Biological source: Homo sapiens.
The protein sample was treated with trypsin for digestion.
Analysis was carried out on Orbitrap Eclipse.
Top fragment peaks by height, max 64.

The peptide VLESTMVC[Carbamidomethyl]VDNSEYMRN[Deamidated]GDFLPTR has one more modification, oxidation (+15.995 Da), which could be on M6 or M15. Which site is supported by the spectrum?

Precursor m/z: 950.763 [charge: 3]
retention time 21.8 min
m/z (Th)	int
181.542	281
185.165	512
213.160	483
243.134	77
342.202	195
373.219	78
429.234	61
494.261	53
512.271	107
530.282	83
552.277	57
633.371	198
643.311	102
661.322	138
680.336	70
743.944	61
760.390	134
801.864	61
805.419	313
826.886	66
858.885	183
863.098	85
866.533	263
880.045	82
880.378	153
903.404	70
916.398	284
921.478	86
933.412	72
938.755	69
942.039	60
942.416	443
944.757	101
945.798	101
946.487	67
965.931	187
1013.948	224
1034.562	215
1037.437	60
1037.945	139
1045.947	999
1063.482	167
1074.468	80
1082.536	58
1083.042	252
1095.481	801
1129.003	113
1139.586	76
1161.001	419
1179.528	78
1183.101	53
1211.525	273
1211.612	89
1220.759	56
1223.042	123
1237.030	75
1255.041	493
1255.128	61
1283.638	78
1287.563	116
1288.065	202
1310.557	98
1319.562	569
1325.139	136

Looking at y15^2 at 916.398, y17^2 at 1045.947 and y18^2 at 1095.481, the match is with M15, not with M6. VLESTMVC[Carbamidomethyl]VDNSEYM[Oxidation]RN[Deamidated]GDFLPTR, with M15 as the site.

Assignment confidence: 95%
Fragment ions:
373.219 → y3
633.371 → y5
805.419 → y7
801.864 → y13^2
858.885 → y14^2
916.398 → y15^2
1045.947 → y17^2
1095.481 → y18^2
1161.001 → y19^2
1211.525 → y20^2
1255.041 → y21^2
1319.562 → y22^2
880.045 → y22^3
213.160 → b2
342.202 → b3
429.234 → b4
530.282 → b5
661.322 → b6
760.390 → b7
1288.065 → b22^2
826.886 → y14-64^2
1013.948 → y17-64^2
1037.437 → y17-17^2
1063.482 → y18-64^2
1129.003 → y19-64^2
1179.528 → y20-64^2
1223.042 → y21-64^2
1287.563 → y22-64^2
1310.557 → y22-18^2
512.271 → b5-18
643.311 → b6-18
185.165 → a2
944.757 → parent-18^3
243.134 → int LE
880.378 → y22^3 isotope
1037.945 → y17-17^2 isotope